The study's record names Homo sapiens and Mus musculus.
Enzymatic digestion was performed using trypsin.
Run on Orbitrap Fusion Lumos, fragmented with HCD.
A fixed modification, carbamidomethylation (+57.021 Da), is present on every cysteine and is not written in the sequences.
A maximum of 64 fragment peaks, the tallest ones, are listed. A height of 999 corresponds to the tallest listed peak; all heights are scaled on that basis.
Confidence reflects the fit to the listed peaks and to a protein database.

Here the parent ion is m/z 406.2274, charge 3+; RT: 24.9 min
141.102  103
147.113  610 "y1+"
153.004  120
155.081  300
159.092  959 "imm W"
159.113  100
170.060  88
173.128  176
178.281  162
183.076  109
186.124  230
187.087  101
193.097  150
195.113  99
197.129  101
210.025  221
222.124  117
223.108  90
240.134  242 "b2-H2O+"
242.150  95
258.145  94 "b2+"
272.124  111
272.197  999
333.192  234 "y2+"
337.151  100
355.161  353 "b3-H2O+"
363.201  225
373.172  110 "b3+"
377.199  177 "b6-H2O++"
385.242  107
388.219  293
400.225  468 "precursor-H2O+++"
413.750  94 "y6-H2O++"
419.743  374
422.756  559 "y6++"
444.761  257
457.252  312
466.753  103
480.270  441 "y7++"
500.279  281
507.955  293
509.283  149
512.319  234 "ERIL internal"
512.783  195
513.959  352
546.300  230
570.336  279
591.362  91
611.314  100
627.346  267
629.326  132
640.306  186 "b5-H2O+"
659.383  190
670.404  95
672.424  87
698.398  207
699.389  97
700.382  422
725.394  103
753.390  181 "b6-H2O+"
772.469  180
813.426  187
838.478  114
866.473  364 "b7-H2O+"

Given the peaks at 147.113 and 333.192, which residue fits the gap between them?
The interval measures 186.079 and matches tryptophan (W), residue mass 186.079.

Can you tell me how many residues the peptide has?
9 residues long.

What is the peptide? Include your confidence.
EKDERILWK (99%)

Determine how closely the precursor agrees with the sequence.
Theoretical m/z = 406.2277, thus error = -0.7 ppm.

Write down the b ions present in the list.
b2 and b3.

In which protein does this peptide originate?
Translocon-associated protein subunit gamma (SSR3, Q9UNL2, Homo sapiens), residues 116 to 124 (not unique: other genes encoding it, 1).